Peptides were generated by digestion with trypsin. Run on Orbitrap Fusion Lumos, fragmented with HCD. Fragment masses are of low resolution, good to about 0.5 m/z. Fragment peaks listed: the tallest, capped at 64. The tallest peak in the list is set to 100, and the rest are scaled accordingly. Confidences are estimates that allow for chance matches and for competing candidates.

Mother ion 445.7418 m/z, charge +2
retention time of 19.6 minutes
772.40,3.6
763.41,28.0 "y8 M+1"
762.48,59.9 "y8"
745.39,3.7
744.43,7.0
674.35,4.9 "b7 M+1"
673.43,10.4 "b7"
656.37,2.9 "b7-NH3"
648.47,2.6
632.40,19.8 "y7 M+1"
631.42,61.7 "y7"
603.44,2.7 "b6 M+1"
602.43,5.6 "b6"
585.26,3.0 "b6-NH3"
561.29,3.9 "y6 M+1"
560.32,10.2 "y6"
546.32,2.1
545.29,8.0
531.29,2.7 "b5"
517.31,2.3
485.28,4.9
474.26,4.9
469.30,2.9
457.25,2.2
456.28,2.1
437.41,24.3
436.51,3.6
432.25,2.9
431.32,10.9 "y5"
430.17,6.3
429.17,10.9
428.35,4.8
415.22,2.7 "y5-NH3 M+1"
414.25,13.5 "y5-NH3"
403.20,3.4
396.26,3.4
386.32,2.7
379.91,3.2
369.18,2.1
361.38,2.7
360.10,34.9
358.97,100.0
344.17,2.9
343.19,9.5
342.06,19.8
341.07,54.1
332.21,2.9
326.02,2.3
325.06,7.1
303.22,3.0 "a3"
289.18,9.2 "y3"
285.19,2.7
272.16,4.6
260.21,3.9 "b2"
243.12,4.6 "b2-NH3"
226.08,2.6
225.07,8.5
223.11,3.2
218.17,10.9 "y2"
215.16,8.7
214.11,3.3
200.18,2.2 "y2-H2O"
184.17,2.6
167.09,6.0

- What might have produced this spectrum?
  1. KMAEAAAAK: 99%

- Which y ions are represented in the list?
  y2, y3, y5, y6, y7 and y8.

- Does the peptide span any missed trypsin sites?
  Yes, 1: after K1.

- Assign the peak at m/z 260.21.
  Peak m/z 260.21 -> b2: the first 2 residues (KM), charge 1+.